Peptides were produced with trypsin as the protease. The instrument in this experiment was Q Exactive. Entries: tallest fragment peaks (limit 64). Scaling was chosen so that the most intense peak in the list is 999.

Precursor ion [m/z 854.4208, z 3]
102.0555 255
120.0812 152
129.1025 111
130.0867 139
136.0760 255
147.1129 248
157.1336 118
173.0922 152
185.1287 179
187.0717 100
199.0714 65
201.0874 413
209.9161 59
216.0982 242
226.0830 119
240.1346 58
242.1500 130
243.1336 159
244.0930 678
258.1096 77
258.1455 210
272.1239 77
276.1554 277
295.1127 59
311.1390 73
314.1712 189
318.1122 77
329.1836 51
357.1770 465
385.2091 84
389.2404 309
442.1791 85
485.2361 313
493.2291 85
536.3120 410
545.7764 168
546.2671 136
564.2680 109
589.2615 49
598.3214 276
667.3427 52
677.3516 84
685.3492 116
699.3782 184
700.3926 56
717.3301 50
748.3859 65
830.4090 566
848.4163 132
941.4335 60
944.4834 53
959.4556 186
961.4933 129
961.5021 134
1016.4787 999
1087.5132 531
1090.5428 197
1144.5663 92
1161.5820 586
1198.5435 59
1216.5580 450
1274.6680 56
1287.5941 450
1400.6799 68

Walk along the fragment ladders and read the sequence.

The uncharged mass of the precursor at m/z 854.4208 (3+) is 2560.241 Da.

Take water plus a proton (19.018) as the start and read the y series from the C-terminus:
y1 147.1129: +128.0951 = K
y2 276.1554: +129.0425 = E
y3 389.2404: +113.0850 = L/I
y4 536.3120: +147.0716 = F
y5 699.3782: +163.0662 = Y
y6 830.4090: +131.0308 = M
y7 959.4556: +129.0466 = E
y8 1016.4787: +57.0231 = G
y9 1087.5132: +71.0345 = A
y10 1216.5580: +129.0448 = E
y11 1287.5941: +71.0361 = A
y12 1400.6799: +113.0858 = L/I
How far from the last y ion to MH+? 1160.57 = unidentified residues

Start at 1.007 (a proton) and follow the b series from the N-terminus:
b2 244.0930: +243.0857 = a gap (could be D + Q, or E + N, or G + W, in either order)
b3 357.1770: +113.0840 = L/I
b4 485.2361: +128.0591 = Q
b5 598.3214: +113.0853 = L/I
b6 685.3492: +87.0278 = S
b7 848.4163: +163.0671 = Y
b8 961.5021: +113.0858 = L/I
b9 1090.5428: +129.0407 = E
b10 1161.5820: +71.0392 = A
b11 1274.6680: +113.0860 = L/I

Together the steps give {243.0857}LQLSYLEALAEAGEMYFLEK, with each open stretch written as its mass. Any L could be I.

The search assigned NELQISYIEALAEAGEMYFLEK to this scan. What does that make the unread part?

243.0857: NE, 243.086 by calculation
Whole peptide: calculated 2560.241 Da, measured 2560.241.

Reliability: very high, 99%
Matched peaks: E immonium (102.06) | F immonium (120.08) | y1-H2O (129.10) | y1-NH3 (130.09) | Y immonium (136.08) | y1 (147.11) | AL-CO internal (157.13) | EA-CO internal (173.09) | AL internal (185.13) | GE internal (187.07) | EA internal (201.09) | a2 (216.10) | b2-H2O (226.08) | LQ internal (242.15) | EL internal (243.13) | b2 (244.09) | EAG internal (258.11) | y2-H2O (258.15) | AEA internal (272.12) | y2 (276.16) | MY internal (295.11) | YF internal (311.14) | IEA internal (314.17) | GEM internal (318.11) | a3 (329.18) | b3 (357.18) | EALA internal (385.21) | y3 (389.24) | MYF internal (442.18) | b4 (485.24) | SYIE internal (493.23) | y4 (536.31) | b5 (598.32) | b6-H2O (667.34) | b6 (685.35) | y5 (699.38) | y6 (830.41) | b7 (848.42) | y7 (959.46) | b8 (961.50) | y8 (1016.48) | y9 (1087.51) | b9 (1090.54) | b10 (1161.58) | y10-H2O (1198.54) | y10 (1216.56) | b11 (1274.67) | y11 (1287.59) | y12 (1400.68)